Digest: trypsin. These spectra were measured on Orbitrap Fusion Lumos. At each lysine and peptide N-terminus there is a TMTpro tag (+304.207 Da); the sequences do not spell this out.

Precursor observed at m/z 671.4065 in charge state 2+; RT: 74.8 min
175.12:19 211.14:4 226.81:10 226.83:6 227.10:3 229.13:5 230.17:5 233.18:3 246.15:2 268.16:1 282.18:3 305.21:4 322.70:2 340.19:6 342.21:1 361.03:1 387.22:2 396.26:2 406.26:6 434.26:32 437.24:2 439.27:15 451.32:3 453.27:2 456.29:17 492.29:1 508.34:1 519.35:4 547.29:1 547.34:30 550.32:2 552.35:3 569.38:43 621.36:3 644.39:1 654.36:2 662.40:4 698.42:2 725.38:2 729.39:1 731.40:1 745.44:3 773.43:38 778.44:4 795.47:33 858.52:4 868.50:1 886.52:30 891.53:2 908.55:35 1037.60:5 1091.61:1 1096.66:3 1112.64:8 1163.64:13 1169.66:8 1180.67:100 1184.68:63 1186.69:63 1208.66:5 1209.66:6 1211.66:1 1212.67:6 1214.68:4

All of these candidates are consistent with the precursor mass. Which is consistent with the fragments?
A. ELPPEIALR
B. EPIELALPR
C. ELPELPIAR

Selected: C, ELPELPIAR.

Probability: 0.99
Matched peaks: 569.38 is y5; 773.43 is b4; 908.55 is y8; 795.47 is y7; 434.26 is b1; 547.34 is b2; 886.52 is b5; 175.12 is y1; 456.29 is y4; 439.27 is y4-NH3; 406.26 is a1; 340.19 is int. LPE; 229.13 is y2-NH3; 778.44 is y7-NH3; 305.21 is intact tag; 858.52 is a5; 519.35 is a2; 211.14 is int. LP; 662.40 is p-H2O^2; 227.10 is int. PE; 282.18 is int. PIA; 552.35 is y5-NH3; 1096.66 is b7; 745.44 is a4; 621.36 is int. PELPIA; 246.15 is y2; 453.27 is int. LPEL; 550.32 is int. PELPI; 698.42 is y6; 891.53 is y8-NH3; 437.24 is int. PELP; 868.50 is b5-H2O; 644.39 is b3; 342.21 is y3-NH3